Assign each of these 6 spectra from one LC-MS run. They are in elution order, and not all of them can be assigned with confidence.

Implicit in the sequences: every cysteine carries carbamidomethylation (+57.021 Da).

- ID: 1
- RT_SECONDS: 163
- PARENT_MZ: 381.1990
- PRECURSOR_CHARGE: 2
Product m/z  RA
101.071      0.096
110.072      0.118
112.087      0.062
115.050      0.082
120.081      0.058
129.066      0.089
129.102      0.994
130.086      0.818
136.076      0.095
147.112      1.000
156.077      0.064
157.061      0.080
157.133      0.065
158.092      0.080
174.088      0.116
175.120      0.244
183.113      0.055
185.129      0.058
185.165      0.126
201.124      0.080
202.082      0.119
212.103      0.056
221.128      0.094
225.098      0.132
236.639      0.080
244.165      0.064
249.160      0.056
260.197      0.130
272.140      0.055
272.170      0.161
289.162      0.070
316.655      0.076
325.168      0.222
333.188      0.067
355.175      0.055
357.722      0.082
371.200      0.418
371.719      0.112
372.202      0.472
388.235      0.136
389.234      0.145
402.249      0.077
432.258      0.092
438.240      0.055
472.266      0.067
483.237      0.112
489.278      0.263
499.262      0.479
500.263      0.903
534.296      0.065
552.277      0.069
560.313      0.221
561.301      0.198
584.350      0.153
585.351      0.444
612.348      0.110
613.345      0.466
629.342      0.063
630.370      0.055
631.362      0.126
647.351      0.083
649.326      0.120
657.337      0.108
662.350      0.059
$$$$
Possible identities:
#1 NSASLNR (prob. 0.90)
Peak identities: 489.28 -> y4, 175.12 -> y1, 560.31 -> y5, 202.08 -> b2, 174.09 -> a2, 647.35 -> y6, 158.09 -> y1-NH3, 402.25 -> y3, 289.16 -> y2, 629.34 -> y6-H2O, 112.09 -> imm(R-NH3), 272.14 -> y2-NH3

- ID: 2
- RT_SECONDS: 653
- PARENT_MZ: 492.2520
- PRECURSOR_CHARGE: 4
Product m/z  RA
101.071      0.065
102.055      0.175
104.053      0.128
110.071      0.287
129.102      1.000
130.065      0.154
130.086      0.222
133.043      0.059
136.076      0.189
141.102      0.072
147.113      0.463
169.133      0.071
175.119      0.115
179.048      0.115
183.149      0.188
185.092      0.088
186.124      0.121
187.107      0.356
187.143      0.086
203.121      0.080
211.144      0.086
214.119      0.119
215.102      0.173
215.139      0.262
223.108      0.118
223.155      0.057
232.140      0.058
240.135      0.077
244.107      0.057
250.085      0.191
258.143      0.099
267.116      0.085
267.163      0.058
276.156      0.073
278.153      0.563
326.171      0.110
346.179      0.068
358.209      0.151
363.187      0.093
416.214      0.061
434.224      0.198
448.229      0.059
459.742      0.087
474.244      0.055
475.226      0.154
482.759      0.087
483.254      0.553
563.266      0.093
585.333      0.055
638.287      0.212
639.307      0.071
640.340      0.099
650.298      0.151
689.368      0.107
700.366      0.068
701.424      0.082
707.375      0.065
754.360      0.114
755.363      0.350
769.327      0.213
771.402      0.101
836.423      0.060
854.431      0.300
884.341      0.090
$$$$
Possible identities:
#1 PVHNLQKPLDSSSEGTEK (prob. 0.90)
Peak identities: 129.10 -> y1-H2O, 147.11 -> y1, 110.07 -> imm(H), 130.09 -> y1-NH3, 434.22 -> y4, 102.06 -> imm(E), 650.30 -> y6, 689.37 -> b6, 258.14 -> y2-H2O, 563.27 -> y5, 276.16 -> y2, 169.13 -> a2, 639.31 -> y12++, 101.07 -> imm(Q), 416.21 -> y4-H2O, 448.23 -> b4

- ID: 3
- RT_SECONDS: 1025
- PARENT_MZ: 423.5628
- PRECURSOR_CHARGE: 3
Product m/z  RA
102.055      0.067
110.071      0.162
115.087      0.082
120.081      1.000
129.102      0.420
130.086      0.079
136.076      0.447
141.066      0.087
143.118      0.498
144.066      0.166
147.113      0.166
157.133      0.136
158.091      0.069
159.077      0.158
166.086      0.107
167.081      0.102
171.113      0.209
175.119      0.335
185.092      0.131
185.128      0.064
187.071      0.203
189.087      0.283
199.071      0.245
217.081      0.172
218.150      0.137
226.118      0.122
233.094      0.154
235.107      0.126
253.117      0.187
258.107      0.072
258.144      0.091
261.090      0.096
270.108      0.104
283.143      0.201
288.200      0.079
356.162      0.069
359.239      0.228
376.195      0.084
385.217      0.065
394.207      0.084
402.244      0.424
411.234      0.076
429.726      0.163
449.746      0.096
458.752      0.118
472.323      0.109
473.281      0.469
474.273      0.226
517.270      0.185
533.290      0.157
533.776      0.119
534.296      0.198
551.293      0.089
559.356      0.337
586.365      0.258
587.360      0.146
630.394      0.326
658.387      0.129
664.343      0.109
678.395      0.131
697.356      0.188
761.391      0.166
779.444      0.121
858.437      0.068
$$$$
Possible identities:
#1 GKPQPPFDQVR (prob. 0.99)
Peak identities: 120.08 -> imm(F), 402.24 -> y3, 175.12 -> y1, 517.27 -> y4, 761.39 -> y6, 429.73 -> y7++, 664.34 -> y5, 394.21 -> b4-NH3, 411.23 -> b4, 158.09 -> y1-NH3, 858.44 -> y7, 385.22 -> y3-NH3

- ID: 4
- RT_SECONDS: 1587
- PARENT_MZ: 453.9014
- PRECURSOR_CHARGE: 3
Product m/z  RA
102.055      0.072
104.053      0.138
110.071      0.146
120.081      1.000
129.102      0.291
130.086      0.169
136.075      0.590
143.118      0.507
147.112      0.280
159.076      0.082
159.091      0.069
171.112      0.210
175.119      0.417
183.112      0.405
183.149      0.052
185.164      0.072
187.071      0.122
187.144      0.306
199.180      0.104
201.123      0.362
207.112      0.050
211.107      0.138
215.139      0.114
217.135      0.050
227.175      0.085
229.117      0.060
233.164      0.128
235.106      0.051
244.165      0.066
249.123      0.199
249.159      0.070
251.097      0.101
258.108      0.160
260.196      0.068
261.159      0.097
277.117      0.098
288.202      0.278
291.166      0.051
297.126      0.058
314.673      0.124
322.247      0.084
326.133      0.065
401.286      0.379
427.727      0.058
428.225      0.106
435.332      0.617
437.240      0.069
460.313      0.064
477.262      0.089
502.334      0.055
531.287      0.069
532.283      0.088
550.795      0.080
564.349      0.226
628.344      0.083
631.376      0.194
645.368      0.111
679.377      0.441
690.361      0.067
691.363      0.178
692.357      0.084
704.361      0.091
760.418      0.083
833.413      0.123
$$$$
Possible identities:
#1 AVADAVEYLHSGK (prob. 0.90)
Peak identities: 136.08 -> imm(Y), 143.12 -> a2, 129.10 -> y1-H2O, 147.11 -> y1, 171.11 -> b2, 130.09 -> y1-NH3, 258.11 -> int(ADA), 110.07 -> imm(H), 833.41 -> y7, 428.23 -> y4, 102.06 -> imm(E), 291.17 -> y3

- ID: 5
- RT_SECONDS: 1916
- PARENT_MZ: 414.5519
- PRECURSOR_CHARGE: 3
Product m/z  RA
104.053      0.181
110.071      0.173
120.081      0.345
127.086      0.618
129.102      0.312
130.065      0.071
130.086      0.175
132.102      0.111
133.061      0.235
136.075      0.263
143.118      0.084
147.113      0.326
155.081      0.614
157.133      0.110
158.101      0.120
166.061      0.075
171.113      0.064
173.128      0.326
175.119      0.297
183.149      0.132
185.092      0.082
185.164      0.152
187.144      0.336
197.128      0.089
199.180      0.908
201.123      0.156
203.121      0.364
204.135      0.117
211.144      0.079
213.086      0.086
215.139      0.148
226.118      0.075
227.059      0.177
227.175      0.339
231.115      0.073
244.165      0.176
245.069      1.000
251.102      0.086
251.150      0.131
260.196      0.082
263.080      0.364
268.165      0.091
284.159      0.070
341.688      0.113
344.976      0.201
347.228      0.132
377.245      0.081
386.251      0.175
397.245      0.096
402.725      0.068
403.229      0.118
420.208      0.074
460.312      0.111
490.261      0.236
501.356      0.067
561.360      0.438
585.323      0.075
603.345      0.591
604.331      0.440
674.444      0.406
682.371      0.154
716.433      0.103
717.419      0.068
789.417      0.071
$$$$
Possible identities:
#1 MVTLDPHGIMK (prob. 0.55)
Peak identities: 203.12 -> a2, 147.11 -> y1, 129.10 -> y1-H2O, 104.05 -> imm(M), 130.09 -> y1-NH3, 110.07 -> imm(H), 682.37 -> y6, 341.69 -> y6++, 585.32 -> y5, 231.12 -> b2

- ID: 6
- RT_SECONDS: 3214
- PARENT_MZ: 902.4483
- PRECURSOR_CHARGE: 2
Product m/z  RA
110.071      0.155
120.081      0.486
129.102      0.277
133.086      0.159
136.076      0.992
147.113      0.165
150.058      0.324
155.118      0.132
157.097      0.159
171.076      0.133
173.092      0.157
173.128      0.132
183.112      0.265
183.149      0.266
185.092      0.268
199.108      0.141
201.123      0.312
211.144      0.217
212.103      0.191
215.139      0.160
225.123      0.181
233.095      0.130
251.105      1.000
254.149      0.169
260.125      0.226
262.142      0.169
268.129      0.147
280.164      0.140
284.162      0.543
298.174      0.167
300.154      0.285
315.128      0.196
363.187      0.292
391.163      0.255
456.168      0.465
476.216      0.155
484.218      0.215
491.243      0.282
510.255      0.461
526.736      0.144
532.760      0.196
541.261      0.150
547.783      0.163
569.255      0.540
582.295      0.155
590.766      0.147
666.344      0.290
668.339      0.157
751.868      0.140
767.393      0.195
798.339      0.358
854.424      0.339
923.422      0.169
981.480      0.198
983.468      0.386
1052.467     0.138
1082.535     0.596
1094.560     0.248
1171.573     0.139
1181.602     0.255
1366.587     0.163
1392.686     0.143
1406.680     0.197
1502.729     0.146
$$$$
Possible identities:
#1 LSTPSFGDLNHLISATM (prob. 0.80)
Peak identities: 251.11 -> y2, 284.16 -> b3-H2O, 120.08 -> imm(F), 150.06 -> y1, 201.12 -> b2, 183.11 -> b2-H2O, 391.16 -> y4-H2O, 260.13 -> int(SAT), 110.07 -> imm(H), 1502.73 -> y14, 751.87 -> y14++, 1171.57 -> y11, 173.13 -> a2, 233.10 -> y2-H2O

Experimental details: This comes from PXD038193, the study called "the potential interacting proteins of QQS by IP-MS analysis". Organism: Arabidopsis thaliana. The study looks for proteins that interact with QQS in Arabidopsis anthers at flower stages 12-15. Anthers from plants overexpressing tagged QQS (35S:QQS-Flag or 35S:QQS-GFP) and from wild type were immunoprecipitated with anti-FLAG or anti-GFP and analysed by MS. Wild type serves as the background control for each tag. Experimental condition: material: anthers; time: flower stage 12-15; genotype: QQS overexpression (35S:QQS-Flag); extract: anti-FLAG immunoprecipitation. The proteins underwent trypsin digestion. Instrument: LTQ, HCD.